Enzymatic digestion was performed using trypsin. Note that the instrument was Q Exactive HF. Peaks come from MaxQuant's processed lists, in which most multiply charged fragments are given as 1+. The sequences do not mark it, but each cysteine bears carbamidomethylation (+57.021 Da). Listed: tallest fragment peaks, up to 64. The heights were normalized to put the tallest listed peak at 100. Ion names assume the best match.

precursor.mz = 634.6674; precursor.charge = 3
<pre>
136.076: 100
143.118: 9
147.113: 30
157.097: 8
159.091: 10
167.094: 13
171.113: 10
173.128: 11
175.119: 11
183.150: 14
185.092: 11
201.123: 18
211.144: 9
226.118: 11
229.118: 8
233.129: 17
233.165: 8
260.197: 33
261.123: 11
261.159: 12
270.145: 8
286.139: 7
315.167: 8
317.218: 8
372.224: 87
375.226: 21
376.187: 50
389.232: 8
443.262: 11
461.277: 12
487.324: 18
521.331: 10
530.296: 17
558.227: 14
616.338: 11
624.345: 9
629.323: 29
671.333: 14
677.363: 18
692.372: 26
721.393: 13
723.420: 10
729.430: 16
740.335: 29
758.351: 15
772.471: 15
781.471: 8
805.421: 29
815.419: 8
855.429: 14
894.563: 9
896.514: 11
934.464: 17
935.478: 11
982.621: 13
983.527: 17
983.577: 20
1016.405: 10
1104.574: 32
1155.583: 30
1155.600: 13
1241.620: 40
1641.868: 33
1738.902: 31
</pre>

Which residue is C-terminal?
That is lysine (K).

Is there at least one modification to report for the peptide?
No, there is none to report.

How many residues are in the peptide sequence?
19 residues in total.

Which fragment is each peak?
147.113 y1+ +K; 372.224 y4+ +PGA; 443.262 y5+ +A; 530.296 y6+ +S; 677.363 y7+ +F; 805.421 y9+ +GA; 934.464 y10+ +E; 1104.574 y12+ +GI; 1241.620 y13+ +H; 1641.868 y17+; 1738.902 y18+ +P; 261.123 b2+ +YP; 855.429 b8+; 201.123 y2-NH3+; 233.129 a2+; 143.118 internal GI-CO; 157.097 internal PS-CO; 171.113 internal GI; 185.092 internal PS; 226.118 internal APG; 136.076 Imm-Y

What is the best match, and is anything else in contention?
YPSLSIHGIEGAFSAPGAK [strong, 90%]

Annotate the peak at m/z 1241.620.
m/z 1241.620 is y13+: the last 13 residues (HGIEGAFSAPGAK), charge 1+.

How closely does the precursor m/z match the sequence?
Calculated m/z 634.6634 implies an error of +6.3 ppm.